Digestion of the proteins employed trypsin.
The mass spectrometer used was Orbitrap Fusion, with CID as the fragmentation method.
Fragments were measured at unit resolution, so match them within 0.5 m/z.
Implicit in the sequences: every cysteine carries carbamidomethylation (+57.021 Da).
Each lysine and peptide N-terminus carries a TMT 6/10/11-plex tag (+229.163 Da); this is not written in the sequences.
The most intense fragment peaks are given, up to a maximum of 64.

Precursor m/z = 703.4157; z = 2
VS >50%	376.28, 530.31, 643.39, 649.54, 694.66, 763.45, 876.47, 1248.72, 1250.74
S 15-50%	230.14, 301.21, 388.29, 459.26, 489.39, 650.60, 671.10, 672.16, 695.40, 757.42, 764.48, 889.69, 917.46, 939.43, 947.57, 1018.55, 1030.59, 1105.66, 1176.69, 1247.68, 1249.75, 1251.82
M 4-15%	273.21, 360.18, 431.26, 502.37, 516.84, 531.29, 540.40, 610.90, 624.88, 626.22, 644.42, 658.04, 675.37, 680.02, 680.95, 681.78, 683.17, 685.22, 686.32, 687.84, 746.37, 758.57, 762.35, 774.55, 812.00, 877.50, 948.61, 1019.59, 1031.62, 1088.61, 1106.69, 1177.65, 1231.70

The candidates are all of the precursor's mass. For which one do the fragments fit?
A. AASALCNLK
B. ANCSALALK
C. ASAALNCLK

C, peptide ASAALNCLK.

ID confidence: 99%
Assigned peaks: 273.21 (a1), 301.21 (b1), 360.18 (a2), 376.28 (y1), 388.29 (b2), 431.26 (a3), 459.26 (b3), 489.39 (y2), 502.37 (a4), 530.31 (b4), 531.29 (b4 isotope), 643.39 (b5), 644.42 (b5 isotope), 649.54 (y3), 694.66 (prec-H2O^2), 695.40 (prec-NH3^2), 746.37 (y4-NH3), 757.42 (b6), 758.57 (b6 isotope), 763.45 (y4), 764.48 (y4 isotope), 876.47 (y5), 877.50 (y5 isotope), 917.46 (b7), 947.57 (y6), 948.61 (y6 isotope), 1018.55 (y7), 1019.59 (y7 isotope), 1030.59 (b8), 1031.62 (b8 isotope), 1088.61 (y8-NH3), 1105.66 (y8), 1106.69 (y8 isotope)